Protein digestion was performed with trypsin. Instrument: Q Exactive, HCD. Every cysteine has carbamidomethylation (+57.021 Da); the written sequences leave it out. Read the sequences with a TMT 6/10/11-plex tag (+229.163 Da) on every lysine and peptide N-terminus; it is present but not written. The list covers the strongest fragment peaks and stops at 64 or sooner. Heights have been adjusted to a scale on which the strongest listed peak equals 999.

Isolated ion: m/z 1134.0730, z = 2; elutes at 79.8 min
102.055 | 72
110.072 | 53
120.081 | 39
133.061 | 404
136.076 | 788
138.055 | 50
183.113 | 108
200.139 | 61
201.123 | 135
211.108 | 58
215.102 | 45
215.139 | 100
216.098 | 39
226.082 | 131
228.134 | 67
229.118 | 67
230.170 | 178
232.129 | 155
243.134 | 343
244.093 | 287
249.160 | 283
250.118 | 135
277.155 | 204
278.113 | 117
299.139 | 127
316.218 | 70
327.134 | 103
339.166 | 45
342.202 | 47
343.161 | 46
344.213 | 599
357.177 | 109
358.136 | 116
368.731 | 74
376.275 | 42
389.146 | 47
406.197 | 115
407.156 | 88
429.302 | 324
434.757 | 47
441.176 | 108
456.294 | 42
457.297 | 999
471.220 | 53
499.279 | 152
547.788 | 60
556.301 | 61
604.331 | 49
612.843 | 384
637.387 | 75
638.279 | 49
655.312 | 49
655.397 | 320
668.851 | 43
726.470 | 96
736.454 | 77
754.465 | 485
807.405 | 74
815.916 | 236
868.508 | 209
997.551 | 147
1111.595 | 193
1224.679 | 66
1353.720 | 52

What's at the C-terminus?
Asparagine (N).

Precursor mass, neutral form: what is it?
Computed: 2266.131 Da. Method: (m/z − 1.00728) × 2.

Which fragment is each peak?
133.061 is y1 | 232.129 is y2 | 344.213 is b1 | 457.297 is b2 | 655.397 is b4 | 754.465 is b5 | 868.508 is b6 | 997.551 is b7 | 1111.595 is b8 | 1224.679 is b9 | 1353.720 is b10 | 215.102 is y2-NH3 | 343.161 is y3-H2O | 637.387 is b4-H2O | 736.454 is b5-H2O | 316.218 is a1 | 429.302 is a2 | 726.470 is a5 | 183.113 is int TV-H2O | 200.139 is int NL-CO | 201.123 is int TV | 211.108 is int EV-H2O | 215.139 is int LE-CO | 216.098 is int NE-CO | 226.082 is int NE-H2O | 228.134 is int NL | 229.118 is int EV | 243.134 is int LE | 244.093 is int NE | 249.160 is int YL-CO | 250.118 is int NY-CO | 277.155 is int YL | 278.113 is int NY | 299.139 is int YY-CO | 327.134 is int YY | 339.166 is int ENL-H2O | 342.202 is int LEV | 357.177 is int ENL | 358.136 is int NEN | 389.146 is int ENY-H2O | 406.197 is int YLE | 407.156 is int ENY | 441.176 is int NYY | 471.220 is int NENL | 102.055 is imm E | 136.076 is imm Y | 230.170 is whole tag

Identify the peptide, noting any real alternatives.
NIPTVNENLENYYLEVN, 0.99

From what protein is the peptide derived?
Lumican (LUM, P51884), residues 268 to 284.

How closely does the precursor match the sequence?
We calculate m/z 1134.0733, so the error is -0.3 ppm.

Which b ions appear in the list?
b1, b2, b4, b5, b6, b7, b8, b9 and b10.

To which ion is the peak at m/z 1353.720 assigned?
m/z 1353.720 is due to b10, that is, the first 10 residues (NIPTVNENLE), charge 1+.